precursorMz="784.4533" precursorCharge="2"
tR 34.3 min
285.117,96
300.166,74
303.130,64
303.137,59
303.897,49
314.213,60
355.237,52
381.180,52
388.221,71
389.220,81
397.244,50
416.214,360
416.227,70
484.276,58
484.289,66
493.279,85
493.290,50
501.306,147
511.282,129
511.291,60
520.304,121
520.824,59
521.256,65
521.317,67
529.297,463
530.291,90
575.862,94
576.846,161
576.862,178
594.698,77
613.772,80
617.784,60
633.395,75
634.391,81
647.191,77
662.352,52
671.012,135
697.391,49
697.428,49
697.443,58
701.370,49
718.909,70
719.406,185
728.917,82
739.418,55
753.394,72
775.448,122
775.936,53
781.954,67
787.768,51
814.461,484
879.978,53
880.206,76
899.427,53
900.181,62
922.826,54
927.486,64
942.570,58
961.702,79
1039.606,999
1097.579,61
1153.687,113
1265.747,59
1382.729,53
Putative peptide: SSGALLPKPQMRGLL (very high, 99%)
Molecular formula: C69H122N20O19S | Calculated monoisotopic mass: 1566.8916 Da | Error: +0.3 ppm | Source protein: Cytochrome c oxidase subunit 6C (Cox6c, Q9CPQ1) | Position in protein: 2-16 | Residues the ladder does not order: G3-A4, P9-G13
Fragment assignments: 285.12 (b4-18), 303.13 (b4), 355.24 (internal-GALL), 388.22 (a5), 416.21 (b5), 501.31 (a6), 511.29 (b6-18), 520.30 (y9^2), 529.30 (b6), 576.85 (y10^2), 633.40 (y11^2), 662.35 (b13^2), 697.43 (y13^2), 718.91 (b14^2), 775.45 (p-18^2), 775.94 (p-17^2), 814.46 (y7), 942.57 (y8), 1039.61 (y9)

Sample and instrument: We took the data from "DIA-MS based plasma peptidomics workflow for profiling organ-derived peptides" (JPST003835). Species sampled: Mus musculus. Experimental condition: material: liver; extract: endogenous peptide extract. The experiment did not involve protease digestion of the sample. Data acquired on timsTOF HT.